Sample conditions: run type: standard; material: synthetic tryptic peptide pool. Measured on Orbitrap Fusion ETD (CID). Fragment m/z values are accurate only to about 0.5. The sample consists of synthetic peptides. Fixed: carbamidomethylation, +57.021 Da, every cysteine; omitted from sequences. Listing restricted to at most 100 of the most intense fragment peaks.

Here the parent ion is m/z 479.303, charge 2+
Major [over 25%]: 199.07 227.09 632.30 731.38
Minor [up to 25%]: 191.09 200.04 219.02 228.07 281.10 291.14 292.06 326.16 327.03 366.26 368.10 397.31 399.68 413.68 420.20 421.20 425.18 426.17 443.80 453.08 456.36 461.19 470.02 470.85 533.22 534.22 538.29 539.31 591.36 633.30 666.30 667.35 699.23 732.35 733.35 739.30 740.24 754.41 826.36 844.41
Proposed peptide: LIVVLESGK
Probability: 99%
Formula: C44H80N10O13
Backbone bonds with an ion: 7 of 8
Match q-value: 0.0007
Termini: one end was not made by the enzyme
Peak labels: {"a2": 199.07, "b2": 227.09, "y3": 291.14, "b3": 326.16, "y7^2": 366.26, "a4": 397.31, "y8-18^2": 413.68, "y4": 420.20, "y4 iso1": 421.20, "b4": 425.18, "b4 iso1": 426.17, "precursor-18^2": 470.02, "y5": 533.22, "y5 iso1": 534.22, "b5": 538.29, "b5 iso1": 539.31, "y6": 632.30, "y6 iso1": 633.30, "b6": 667.35, "y7": 731.38, "y7 iso1": 732.35, "b7": 754.41, "y8": 844.41}